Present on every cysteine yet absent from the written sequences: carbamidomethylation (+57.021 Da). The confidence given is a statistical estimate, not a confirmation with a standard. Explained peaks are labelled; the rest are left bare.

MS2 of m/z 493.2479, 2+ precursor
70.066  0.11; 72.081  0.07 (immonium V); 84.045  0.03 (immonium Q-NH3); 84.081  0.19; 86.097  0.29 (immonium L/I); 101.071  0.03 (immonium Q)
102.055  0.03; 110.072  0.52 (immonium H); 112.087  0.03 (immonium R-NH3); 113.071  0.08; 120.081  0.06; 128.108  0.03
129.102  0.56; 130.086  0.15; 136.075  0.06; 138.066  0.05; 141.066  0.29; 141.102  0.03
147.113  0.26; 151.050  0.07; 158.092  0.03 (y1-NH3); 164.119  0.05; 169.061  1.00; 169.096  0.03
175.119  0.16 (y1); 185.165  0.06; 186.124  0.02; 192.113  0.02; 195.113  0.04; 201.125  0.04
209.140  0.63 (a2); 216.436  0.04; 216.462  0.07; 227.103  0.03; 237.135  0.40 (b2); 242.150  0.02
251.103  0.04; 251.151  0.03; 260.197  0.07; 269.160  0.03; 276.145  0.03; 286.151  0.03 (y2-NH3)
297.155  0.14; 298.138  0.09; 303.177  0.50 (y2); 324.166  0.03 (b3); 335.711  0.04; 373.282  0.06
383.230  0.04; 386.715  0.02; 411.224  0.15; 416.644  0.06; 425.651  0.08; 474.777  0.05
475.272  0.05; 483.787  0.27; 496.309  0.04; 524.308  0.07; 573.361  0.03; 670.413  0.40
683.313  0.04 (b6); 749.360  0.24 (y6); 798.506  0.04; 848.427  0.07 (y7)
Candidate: HVSLMDQR
Confidence in the match: confident, 99%
Modifications: none
Calculated mass: 984.4811 Da
Intensity explained: 37%
Bonds covered: 5 of 7
Precursor neutral mass: 984.481 Da
Order not fixed by the main ion series: L4-D6

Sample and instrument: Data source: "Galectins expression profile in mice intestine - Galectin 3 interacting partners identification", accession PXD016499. Sample organism: Mus musculus. Sample conditions: strain: C57BL/6; material: jejunum enterocytes. Protease for the digest: trypsin. Fragmented using HCD.